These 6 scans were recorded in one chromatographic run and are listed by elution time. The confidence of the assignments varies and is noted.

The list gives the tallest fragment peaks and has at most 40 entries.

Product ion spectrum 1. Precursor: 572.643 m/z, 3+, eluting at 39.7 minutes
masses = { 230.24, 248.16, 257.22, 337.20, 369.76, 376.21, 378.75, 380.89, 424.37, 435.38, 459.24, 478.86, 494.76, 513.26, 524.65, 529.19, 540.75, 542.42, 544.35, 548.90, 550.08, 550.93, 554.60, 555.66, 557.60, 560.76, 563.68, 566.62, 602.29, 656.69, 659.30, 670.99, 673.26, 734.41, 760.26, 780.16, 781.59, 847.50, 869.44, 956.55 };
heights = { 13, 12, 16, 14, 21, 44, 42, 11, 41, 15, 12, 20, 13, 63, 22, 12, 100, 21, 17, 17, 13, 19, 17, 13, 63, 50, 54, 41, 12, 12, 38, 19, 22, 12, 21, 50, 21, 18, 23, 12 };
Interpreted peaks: 376.21 = y1 +K[TMT6plex] | 513.26 = y2 +H | 257.22 = y2++ | 673.26 = y3 +C[Carbamidomethyl] | 337.20 = y3++ | 760.26 = y4 +S | 380.89 = y4++ | 847.50 = y5 +S | 424.37 = y5++ | 529.19 = y7++ +PL | 557.60 = y8++ +G | 656.69 = y10++ +PT | 602.29 = b4 | 659.30 = b5 +G | 378.75 = b6++ +P | 869.44 = b7 +L | 435.38 = b7++ | 956.55 = b8 +S | 478.86 = b8++ | 670.99 = b11++ +SC[Carbamidomethyl]H | 548.90 = y8-H2O++ | 369.76 = b6-H2O++ | 566.62 = p-H2O+++
Putative peptide: [TMT6plex]-SSPTGPLSSC[Carbamidomethyl]HK[TMT6plex]
Probability correct: 0.99
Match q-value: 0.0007

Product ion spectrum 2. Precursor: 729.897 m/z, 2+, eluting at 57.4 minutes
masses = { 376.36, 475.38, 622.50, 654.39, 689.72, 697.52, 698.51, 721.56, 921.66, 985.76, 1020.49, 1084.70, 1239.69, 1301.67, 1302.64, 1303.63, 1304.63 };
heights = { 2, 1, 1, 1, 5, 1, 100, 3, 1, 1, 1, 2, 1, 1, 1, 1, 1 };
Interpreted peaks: 376.36 = y1 +K[TMT6plex] | 475.38 = y2 +V | 622.50 = y3 +F
Putative peptide: [TMT6plex]-SMGNAM[Oxidation]FVK[TMT6plex]
Probability correct: 0.30
Could also be: [TMT6plex]-SM[Oxidation]GNAMFVK[TMT6plex] (confidence 0.30)

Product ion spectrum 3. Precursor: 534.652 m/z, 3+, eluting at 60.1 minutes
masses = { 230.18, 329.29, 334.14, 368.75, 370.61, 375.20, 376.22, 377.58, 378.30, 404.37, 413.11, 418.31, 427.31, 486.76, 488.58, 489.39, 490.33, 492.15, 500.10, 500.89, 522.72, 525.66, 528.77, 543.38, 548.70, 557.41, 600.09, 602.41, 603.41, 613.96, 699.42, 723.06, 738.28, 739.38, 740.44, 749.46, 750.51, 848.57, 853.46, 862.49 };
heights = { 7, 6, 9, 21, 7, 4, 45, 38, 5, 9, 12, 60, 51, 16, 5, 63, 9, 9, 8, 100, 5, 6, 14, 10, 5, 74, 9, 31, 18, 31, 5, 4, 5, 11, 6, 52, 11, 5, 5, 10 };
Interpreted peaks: 376.22 = y1 +K[TMT6plex] | 489.39 = y2 +I | 602.41 = y3 +L | 749.46 = y4 +F | 375.20 = y4++ | 848.57 = y5 +V | 525.66 = y7++ +NS | 334.14 = b4++ | 377.58 = b5++ +S | 853.46 = b6 +V | 427.31 = b6++ | 500.89 = b7++ +F | 557.41 = b8++ +L | 613.96 = b9++ +I | 368.75 = b5-H2O++ | 418.31 = b6-H2O++ | 492.15 = b7-H2O++ or b7-NH3++ | 528.77 = p-H2O+++ | 490.33 = y2 iso1 | 750.51 = y4 iso1
Putative peptide: [TMT6plex]-Q[Deamidated]GHNSVFLIK[TMT6plex]
Probability correct: 0.55
Could also be: [TMT6plex]-QGHN[Deamidated]SVFLIK[TMT6plex] (confidence 0.45)

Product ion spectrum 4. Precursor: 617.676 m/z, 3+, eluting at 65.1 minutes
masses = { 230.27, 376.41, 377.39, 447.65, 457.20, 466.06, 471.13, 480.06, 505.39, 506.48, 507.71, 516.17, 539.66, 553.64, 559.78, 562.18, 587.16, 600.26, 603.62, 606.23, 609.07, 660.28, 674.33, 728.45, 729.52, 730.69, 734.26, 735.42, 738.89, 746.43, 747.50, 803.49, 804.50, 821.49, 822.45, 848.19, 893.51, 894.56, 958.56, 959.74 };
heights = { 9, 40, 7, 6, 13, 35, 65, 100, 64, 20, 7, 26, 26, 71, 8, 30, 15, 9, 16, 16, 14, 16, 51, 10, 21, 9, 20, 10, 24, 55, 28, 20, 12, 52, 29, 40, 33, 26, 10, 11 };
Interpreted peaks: 376.41 = y1 +K[TMT6plex] | 505.39 = y2 +E | 746.43 = y4 +QI | 893.51 = y5 +F | 447.65 = y5++ | 516.17 = y6++ +H | 559.78 = y7++ +S | 587.16 = b4 | 734.26 = b5 +F | 821.49 = b6 +S | 958.56 = b7 +H | 480.06 = b7++ | 553.64 = b8++ +F | 674.33 = b10++ +QI | 728.45 = y4-H2O | 803.49 = b6-H2O | 729.52 = b11-H2O++ or y4-NH3 | 377.39 = y1 iso1 | 506.48 = y2 iso1 | 735.42 = b5 iso1 | 747.50 = y4 iso1 | 804.50 = b6-H2O iso1 | 822.45 = b6 iso1
Putative peptide: [TMT6plex]-GVSNFSHFQIEK[TMT6plex]
Probability correct: 0.99
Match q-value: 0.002

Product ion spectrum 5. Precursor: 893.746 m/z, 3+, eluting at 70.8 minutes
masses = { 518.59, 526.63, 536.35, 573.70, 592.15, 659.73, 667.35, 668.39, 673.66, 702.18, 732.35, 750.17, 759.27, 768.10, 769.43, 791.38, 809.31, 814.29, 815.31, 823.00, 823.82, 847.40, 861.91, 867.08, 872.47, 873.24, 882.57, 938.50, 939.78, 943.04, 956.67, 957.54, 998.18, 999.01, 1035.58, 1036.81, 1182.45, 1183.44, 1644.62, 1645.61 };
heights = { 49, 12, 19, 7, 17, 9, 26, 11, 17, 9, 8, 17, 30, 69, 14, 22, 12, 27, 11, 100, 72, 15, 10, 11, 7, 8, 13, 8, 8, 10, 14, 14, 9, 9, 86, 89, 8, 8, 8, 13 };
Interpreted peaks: 536.35 = y2 +C[Carbamidomethyl]K[TMT6plex] | 667.35 = y3 +M | 938.50 = y6 +GLT | 1035.58 = y7 +P | 518.59 = y7++ | 732.35 = b4 | 847.40 = b5 +N[Deamidated] | 1182.45 = b8 +GFM | 673.66 = b9++ +Y | 702.18 = b10++ +G | 759.27 = b11++ +N | 1644.62 = b12 +Q | 823.00 = b12++ | 956.67 = b15++ +PGL | 998.18 = b16-H2O++ | 668.39 = y3 iso1
Putative peptide: [TMT6plex]-M[Oxidation]HSMN[Deamidated]GFMYGNQPGLTMC[Carbamidomethyl]K[TMT6plex]
Probability correct: 0.50
Could also be: [TMT6plex]-MHSM[Oxidation]N[Deamidated]GFMYGNQPGLTMC[Carbamidomethyl]K[TMT6plex] (confidence 0.35); [TMT6plex]-MH[Oxidation]SMN[Deamidated]GFMYGNQPGLTMC[Carbamidomethyl]K[TMT6plex] (confidence 0.10)

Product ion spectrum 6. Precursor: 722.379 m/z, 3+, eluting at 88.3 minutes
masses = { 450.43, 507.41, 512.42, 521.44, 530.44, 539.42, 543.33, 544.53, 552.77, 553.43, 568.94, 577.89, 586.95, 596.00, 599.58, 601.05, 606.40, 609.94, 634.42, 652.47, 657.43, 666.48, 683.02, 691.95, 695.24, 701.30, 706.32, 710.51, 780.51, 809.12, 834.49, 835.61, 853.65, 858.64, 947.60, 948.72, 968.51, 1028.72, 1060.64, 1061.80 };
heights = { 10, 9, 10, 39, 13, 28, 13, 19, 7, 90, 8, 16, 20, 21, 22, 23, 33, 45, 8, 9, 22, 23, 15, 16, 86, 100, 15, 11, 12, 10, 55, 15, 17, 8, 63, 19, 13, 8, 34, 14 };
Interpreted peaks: 450.43 = y4 | 606.40 = y6 +GV | 834.49 = y8 +DI | 947.60 = y9 +I | 1060.64 = y10 +L | 599.58 = y11++ +H | 543.33 = b3 +[TMT6plex]-IAE | 706.32 = b4 +Y | 968.51 = b6 +M[Oxidation]N[Deamidated] | 553.43 = b7++ +H | 609.94 = b8++ +L | 666.48 = b9++ +I | 780.51 = b11++ +DI | 809.12 = b12++ +G | 858.64 = b13++ +V | 601.05 = b8-H2O++ | 835.61 = y8 iso1 | 948.72 = y9 iso1 | 1061.80 = y10 iso1
Putative peptide: [TMT6plex]-IAEYM[Oxidation]N[Deamidated]HLIDIGVAGFR
Probability correct: 0.98
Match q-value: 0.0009

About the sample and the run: Sample organism: Homo sapiens. Sample details: material: bronchoalveolar lavage fluid supernatant; mixed groups: active TB pretreatment and end of treatment in one TMT set; extract: albumin and IgG depleted, C18 StageTip fractionated peptides; fraction: fraction 6. enzyme=trypsin. For these measurements the instrument was Orbitrap Fusion Lumos and fragmentation was done by CID. Fragment tolerance: 0.5 m/z.